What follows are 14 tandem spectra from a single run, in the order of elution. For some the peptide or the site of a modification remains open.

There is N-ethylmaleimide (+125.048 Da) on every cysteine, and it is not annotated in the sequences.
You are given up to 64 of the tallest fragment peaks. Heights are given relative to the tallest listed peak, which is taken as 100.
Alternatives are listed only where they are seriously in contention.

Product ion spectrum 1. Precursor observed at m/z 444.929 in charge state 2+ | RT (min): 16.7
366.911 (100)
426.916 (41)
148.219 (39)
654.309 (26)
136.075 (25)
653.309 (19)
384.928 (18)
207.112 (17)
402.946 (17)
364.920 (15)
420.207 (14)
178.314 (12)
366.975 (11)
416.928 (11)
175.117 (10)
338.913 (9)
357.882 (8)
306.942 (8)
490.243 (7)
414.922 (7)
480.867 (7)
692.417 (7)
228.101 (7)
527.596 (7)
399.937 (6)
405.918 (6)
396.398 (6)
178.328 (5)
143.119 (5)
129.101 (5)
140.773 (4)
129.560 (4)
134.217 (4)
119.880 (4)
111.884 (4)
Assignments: no ion series assigned
Possible identities: unknown
Neutral mass: 887.843 Da

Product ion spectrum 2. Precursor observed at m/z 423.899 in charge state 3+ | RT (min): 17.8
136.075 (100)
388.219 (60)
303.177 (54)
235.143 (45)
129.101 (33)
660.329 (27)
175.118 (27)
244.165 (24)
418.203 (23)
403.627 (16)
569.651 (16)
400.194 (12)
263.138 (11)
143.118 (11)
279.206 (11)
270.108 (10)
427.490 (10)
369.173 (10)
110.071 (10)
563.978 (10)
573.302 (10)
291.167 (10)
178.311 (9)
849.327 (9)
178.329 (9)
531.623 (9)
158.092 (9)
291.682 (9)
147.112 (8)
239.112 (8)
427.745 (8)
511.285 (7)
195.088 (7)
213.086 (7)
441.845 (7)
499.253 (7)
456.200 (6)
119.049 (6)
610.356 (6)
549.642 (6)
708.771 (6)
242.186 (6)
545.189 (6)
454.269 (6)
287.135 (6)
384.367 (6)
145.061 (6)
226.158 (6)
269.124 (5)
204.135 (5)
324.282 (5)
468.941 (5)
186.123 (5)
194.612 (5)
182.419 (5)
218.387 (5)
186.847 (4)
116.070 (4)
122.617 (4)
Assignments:
ion	m/z
y1	147.112
y2	204.135
y3	291.167
y4	388.219
y4²⁺	194.612
y6	573.302
y7	660.329
b2	242.186
b4	454.269
b5	511.285
b6	610.356
y1-H2O	129.101
y2-H2O	186.123
y5-NH3	499.253
y9-NH3²⁺	400.194
internal PDG	270.108
Possible identities:
- LKPDGVSGQPSGK, probability 99%
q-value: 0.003 | Neutral mass: 1268.675 Da | Order not fixed by the main ion series: L1-K2, P3-D4, G8-Q9

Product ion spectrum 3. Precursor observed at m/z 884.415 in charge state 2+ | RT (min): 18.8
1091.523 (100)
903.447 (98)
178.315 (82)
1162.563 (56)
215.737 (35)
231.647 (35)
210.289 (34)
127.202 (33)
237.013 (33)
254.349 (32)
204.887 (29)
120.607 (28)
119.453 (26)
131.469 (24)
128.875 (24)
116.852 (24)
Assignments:
ion	m/z
y9	903.447
y11	1091.523
y12	1162.563
Possible identities:
- ATSGSTTASTPDSTPTASK, probability 60%
- anything else, probability 40%
Neutral mass: 1766.815 Da

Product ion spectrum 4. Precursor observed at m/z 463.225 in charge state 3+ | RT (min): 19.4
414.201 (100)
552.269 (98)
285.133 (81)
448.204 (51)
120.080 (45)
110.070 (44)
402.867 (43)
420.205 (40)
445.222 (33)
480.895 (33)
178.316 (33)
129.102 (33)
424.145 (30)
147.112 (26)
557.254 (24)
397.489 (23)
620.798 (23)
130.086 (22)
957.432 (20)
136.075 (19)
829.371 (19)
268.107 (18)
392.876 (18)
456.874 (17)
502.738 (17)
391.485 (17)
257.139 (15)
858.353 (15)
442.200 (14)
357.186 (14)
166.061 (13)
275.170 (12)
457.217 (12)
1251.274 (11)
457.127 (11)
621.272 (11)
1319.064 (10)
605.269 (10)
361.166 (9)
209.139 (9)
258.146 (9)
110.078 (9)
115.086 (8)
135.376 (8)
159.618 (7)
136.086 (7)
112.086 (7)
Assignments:
ion	m/z
y1	147.112
y2	275.170
y7²⁺	445.222
y8²⁺	502.738
y9²⁺	552.269
y10²⁺	620.798
y10³⁺	414.201
b2	285.133
b9²⁺	557.254
b10²⁺	621.272
y1-H2O	129.102
y1-NH3	130.086
y2-NH3	258.146
a2	257.139
precursor-H2O³⁺	457.217
internal AER	357.186
H immonium	110.070
R-NH3 immonium	112.086
F immonium	120.080
Possible identities:
- FHVDAEREEQK, probability 98%
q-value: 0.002 | Neutral mass: 1386.653 Da | Order not fixed by the main ion series: A5-E9

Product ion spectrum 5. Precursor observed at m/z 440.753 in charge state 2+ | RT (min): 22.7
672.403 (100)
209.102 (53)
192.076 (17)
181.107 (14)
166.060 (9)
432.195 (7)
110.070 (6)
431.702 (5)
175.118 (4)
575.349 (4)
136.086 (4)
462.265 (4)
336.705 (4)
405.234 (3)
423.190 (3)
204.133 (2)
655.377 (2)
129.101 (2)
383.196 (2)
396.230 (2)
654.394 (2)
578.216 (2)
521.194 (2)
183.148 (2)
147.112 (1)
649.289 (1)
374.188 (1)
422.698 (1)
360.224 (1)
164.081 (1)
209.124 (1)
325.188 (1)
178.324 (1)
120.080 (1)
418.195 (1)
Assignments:
ion	m/z
y1	175.118
y4	462.265
y5	575.349
y6	672.403
y6²⁺	336.705
y7²⁺	405.234
b2	209.102
y6-H2O	654.394
y6-NH3	655.377
y7-H2O²⁺	396.230
a2	181.107
H immonium	110.070
Possible identities:
- AHPLSSLR, probability 95%
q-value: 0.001 | Neutral mass: 879.491 Da | Order not fixed by the main ion series: S5-L7

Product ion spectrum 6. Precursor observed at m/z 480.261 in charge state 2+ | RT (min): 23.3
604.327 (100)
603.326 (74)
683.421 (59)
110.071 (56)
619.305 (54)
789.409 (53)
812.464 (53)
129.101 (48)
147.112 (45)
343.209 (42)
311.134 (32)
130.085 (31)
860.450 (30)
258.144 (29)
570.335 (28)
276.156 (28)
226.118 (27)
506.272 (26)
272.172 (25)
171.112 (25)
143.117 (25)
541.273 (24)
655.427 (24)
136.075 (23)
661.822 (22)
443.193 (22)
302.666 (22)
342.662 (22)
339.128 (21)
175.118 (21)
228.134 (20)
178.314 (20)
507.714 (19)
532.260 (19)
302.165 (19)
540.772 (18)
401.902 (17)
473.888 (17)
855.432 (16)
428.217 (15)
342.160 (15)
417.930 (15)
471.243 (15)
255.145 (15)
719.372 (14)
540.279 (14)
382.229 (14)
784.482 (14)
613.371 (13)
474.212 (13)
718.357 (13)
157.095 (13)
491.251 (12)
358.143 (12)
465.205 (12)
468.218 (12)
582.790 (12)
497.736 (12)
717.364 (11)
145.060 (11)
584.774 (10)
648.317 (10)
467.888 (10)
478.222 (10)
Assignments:
ion	m/z
y1	147.112
y2	276.156
y5	491.251
y7	619.305
y9	789.409
y10	860.450
b2	171.112
b3	228.134
y1-H2O	129.101
y1-NH3	130.085
y2-H2O	258.144
a2	143.117
Possible identities:
- VAGLGAGSAEK, probability 95%
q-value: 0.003 | Neutral mass: 958.507 Da | Order not fixed by the main ion series: G5-A6, G7-A9

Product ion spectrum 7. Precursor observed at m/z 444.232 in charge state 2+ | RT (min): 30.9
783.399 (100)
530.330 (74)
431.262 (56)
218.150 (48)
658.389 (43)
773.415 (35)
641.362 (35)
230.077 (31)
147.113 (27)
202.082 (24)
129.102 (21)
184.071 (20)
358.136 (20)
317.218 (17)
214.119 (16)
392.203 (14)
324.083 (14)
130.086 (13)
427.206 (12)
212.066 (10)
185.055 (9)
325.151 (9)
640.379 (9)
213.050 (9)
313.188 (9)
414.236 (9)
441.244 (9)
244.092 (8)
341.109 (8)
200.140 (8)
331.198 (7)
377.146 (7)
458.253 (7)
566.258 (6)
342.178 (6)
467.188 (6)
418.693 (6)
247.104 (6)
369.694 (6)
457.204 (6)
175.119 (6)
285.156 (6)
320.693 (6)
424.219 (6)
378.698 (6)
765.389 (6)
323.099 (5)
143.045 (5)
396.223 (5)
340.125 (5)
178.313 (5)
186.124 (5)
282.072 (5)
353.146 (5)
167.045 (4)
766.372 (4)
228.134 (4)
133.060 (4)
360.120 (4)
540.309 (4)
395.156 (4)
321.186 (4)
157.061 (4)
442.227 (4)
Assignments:
ion	m/z
y1	147.113
y3	331.198
y5	530.330
y7	773.415
b2	244.092
b3	358.136
y1-H2O	129.102
y1-NH3	130.086
y3-H2O	313.188
y7-NH3²⁺	378.698
b3-H2O	340.125
b3-NH3	341.109
Possible identities:
- NENAKPSK, probability 35%
- anything else, probability 65%
Neutral mass: 886.449 Da

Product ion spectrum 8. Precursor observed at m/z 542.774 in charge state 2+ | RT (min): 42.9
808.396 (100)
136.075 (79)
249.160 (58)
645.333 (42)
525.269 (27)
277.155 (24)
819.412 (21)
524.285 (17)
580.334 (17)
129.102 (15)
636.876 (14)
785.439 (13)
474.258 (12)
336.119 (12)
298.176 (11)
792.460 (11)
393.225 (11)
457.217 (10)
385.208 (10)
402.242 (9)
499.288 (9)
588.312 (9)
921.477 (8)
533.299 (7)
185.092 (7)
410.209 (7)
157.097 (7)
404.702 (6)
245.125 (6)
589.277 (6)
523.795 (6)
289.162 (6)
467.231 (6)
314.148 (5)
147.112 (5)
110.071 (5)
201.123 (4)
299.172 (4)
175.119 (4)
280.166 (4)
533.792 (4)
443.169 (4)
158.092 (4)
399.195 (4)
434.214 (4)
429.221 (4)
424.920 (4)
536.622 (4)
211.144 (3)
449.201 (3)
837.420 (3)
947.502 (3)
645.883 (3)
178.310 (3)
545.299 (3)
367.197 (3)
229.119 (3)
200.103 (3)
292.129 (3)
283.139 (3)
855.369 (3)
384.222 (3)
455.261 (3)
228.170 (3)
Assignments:
ion	m/z
y1	175.119
y3	289.162
y4	402.242
y6	588.312
y7	645.333
y8	808.396
y8²⁺	404.702
y9	921.477
b2	277.155
y1-NH3	158.092
a2	249.160
Y immonium	136.075
Possible identities:
- YLYGGELGGR, probability 95%
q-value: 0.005 | Neutral mass: 1083.533 Da | Order not fixed by the main ion series: G5-E6

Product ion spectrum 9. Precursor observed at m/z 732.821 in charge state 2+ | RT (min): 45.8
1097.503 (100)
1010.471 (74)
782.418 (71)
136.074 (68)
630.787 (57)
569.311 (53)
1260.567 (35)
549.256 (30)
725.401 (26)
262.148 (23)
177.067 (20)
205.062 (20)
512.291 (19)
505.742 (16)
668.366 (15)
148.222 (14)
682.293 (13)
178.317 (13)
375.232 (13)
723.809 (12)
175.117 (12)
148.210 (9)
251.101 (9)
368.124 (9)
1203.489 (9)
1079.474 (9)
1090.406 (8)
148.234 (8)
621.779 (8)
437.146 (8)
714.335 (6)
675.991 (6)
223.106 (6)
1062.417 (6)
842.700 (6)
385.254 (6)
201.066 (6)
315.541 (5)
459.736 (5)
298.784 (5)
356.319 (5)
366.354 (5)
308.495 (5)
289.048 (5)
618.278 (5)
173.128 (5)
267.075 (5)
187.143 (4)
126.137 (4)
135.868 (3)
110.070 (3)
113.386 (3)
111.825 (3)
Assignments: no ion series assigned
Possible identities: no confident match
Neutral mass: 1463.627 Da

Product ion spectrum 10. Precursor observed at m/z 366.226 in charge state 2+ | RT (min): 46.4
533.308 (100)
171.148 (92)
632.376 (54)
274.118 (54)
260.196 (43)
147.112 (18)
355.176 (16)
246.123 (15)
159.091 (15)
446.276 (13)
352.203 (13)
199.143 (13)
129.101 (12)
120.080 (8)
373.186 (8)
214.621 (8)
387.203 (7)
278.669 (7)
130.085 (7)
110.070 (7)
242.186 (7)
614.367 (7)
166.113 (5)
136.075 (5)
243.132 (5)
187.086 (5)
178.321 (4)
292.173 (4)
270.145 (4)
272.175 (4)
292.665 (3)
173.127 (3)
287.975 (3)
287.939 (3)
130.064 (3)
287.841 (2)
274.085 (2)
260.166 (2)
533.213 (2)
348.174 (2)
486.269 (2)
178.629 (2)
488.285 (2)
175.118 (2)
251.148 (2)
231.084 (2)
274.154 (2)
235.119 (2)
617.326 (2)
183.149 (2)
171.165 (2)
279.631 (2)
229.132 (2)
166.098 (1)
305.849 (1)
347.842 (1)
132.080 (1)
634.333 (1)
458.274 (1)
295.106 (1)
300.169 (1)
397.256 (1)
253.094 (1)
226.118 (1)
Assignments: no ion series assigned
Possible identities: no reliable match
Neutral mass: 730.437 Da

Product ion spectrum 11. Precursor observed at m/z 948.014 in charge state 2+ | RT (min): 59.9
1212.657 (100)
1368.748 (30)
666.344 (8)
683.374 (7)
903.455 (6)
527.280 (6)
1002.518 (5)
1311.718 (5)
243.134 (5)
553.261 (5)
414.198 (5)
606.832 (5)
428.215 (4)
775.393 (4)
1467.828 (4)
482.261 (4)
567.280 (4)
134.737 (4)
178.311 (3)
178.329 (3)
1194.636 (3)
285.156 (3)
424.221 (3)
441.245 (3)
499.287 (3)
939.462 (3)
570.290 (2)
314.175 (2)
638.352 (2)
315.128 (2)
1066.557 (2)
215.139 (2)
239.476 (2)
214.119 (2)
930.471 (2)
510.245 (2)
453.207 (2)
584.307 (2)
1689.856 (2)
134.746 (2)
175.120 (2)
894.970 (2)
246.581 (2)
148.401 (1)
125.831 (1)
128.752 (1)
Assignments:
ion	m/z
y8	775.393
y9	903.455
y10	1002.518
y12	1212.657
y12²⁺	606.832
y13	1311.718
y14	1368.748
y15	1467.828
b2	243.134
b3	314.175
b4	428.215
b5	527.280
b6	584.307
b7	683.374
y12-H2O	1194.636
b6-NH3	567.280
b7-NH3	666.344
a2	215.139
a5	499.287
internal NV	214.119
internal ANV	285.156
internal EAN	315.128
internal EANV	414.198
Possible identities:
- IEANVGVPLVQTQGEGGVK, probability 98%
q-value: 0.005 | Neutral mass: 1894.013 Da | Order not fixed by the main ion series: I1-E2, P8-L9, T12-K19

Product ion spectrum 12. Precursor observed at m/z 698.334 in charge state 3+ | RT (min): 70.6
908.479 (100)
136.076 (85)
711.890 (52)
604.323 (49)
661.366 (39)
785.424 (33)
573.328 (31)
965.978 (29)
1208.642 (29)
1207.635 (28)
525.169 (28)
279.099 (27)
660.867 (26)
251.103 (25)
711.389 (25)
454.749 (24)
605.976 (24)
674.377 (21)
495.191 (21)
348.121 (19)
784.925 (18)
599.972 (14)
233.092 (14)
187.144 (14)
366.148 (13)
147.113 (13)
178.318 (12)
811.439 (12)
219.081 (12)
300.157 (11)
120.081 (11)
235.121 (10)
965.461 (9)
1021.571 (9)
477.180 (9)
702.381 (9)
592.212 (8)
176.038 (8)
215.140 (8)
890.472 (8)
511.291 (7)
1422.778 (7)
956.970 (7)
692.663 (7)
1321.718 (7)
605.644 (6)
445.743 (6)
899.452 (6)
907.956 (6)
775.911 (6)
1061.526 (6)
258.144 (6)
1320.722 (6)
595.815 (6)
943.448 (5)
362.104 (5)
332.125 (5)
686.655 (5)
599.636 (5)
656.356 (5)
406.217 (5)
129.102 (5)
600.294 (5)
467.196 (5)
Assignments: no ion series assigned
Possible identities: unidentified
Neutral mass: 2091.980 Da

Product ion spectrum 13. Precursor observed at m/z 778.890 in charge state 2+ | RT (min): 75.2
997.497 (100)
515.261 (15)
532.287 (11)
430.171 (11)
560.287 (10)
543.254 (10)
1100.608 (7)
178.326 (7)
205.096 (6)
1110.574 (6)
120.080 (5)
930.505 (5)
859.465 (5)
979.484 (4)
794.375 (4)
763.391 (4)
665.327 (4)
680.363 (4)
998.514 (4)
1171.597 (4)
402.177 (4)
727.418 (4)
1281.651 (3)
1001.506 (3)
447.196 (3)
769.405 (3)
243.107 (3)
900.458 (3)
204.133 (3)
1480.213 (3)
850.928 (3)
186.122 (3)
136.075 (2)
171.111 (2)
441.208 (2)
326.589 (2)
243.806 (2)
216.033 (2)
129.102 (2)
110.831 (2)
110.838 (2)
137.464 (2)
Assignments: no ion series assigned
Possible identities: not identified
Neutral mass: 1555.765 Da

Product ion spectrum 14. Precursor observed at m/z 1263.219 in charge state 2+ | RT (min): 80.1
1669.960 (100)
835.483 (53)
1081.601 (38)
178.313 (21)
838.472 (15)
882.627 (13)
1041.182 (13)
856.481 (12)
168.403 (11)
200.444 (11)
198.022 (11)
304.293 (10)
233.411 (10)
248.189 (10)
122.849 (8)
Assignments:
ion	m/z
y11	1081.601
y17	1669.960
y17²⁺	835.483
b8	856.481
b8-H2O	838.472
Possible identities:
- ILETQASLPPPALIPPTTTAAAPVR, probability 60%
- anything else, probability 40%
Neutral mass: 2524.423 Da

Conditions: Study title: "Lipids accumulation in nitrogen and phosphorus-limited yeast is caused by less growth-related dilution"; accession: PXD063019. Species listed for the study: Yarrowia lipolytica and Rhodotorula toruloides. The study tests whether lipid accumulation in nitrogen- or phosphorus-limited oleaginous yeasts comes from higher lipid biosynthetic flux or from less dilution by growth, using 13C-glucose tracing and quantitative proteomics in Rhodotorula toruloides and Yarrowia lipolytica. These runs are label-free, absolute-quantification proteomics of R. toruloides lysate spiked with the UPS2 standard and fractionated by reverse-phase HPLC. The sample: strain: IFO0880; material: cells; method: label-free data-dependent acquisition, Orbitrap Fusion Lumos. The peptides result from digestion with trypsin. Fragment ions were generated by HCD.